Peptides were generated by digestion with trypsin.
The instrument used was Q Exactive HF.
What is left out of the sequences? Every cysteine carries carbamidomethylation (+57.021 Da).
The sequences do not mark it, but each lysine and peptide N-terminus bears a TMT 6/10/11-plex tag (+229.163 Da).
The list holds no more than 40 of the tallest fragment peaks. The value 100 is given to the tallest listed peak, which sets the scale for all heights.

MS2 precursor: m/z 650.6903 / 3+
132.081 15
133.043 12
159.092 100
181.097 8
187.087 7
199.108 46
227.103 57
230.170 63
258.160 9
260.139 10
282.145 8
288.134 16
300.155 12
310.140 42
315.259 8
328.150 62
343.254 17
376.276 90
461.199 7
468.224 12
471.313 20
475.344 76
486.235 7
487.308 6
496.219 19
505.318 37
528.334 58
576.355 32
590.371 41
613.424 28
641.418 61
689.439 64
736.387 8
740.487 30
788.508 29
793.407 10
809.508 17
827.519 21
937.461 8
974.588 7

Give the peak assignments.
159.092 = imm(W); 376.276 = y1; 230.170 = whole tag; 641.418 = b4; 528.334 = b3; 505.318 = y2; 576.355 = y3; 740.487 = b5; 613.424 = a4; 827.519 = b6; 471.313 = b2; 343.254 = b1; 809.508 = b6-H2O; 133.043 = imm(C(cam)); 793.407 = y5; 736.387 = y4; 315.259 = a1; 937.461 = y7; 487.308 = y2-H2O

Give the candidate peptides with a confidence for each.
LQGIVSWGSGCAQ[Deamidated]K
Posterior probability: 99%